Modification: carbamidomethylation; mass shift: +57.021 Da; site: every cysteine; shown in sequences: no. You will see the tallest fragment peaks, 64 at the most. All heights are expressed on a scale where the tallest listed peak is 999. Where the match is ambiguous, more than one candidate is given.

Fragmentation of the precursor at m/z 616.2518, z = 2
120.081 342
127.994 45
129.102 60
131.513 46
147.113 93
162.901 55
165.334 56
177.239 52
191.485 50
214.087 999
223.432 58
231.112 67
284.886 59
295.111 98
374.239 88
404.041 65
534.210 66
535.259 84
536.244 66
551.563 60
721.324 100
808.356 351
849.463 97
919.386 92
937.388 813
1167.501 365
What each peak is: 147.11: y1; 535.26: y4; 721.32: y6; 808.36: y7; 937.39: y8; 295.11: b2; 129.10: y1-H2O; 919.39: y8-H2O; 534.21: y9-NH3 2+; 231.11: b2-CH4SO; 120.08: immonium F
Putative peptide: FM[+15.9949]ESGECVEK
Estimated confidence: secure, 99%
Also possible: none found
Mods: oxidation on M2
Elemental formula: C50H78N12O20S2
Calculated mass: 1230.4897 Da
Precursor mass error: -0.5 ppm
Bonds covered: 5 of 9
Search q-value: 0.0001
Order not shown by the fragments: F1-M2, G5-E6, C7-E9

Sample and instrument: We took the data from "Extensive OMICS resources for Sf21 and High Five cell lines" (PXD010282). Organisms in this study: Spodoptera frugiperda and Trichoplusia ni. enzyme=trypsin. Fragments with a clear isotope pattern were recalculated as singly charged ions.